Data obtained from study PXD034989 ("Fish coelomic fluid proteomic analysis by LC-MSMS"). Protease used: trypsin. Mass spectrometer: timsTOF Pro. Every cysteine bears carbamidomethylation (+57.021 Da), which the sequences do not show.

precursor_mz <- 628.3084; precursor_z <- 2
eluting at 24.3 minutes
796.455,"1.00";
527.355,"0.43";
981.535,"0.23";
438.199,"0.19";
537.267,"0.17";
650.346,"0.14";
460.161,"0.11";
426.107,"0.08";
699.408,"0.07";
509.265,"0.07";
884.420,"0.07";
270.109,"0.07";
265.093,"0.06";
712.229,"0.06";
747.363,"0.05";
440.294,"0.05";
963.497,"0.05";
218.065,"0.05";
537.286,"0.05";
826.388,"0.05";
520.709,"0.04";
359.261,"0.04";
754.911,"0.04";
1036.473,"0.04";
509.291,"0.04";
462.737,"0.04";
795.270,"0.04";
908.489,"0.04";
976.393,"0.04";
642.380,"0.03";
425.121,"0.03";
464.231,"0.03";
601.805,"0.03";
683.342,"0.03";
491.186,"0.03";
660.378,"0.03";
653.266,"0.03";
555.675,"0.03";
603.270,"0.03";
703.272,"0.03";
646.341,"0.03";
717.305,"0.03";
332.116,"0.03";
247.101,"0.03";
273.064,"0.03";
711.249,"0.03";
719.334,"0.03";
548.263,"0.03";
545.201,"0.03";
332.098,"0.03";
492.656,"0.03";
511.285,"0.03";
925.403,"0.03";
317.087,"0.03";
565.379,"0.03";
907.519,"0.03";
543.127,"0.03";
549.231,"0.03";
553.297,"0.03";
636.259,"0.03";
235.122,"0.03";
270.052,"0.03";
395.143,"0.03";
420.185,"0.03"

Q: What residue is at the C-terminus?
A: Lysine, K.

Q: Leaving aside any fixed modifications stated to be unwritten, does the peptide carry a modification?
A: No, none.

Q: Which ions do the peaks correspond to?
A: 270.109 int(PGD), 332.098 b3, 359.261 y3, 438.199 int(PGDPA), 460.161 b4, 527.355 y5, 537.267 int(PGDPAV), 642.380 y6, 699.408 y7, 711.249 b7-H2O, 712.229 b7-NH3, 796.455 y8, 981.535 y10

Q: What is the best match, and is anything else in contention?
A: NCGQPGDPAVLK, very strong

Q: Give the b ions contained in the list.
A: b3 and b4.

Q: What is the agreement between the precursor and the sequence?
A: The calculated m/z comes out at 628.3086, for an error of -0.3 ppm.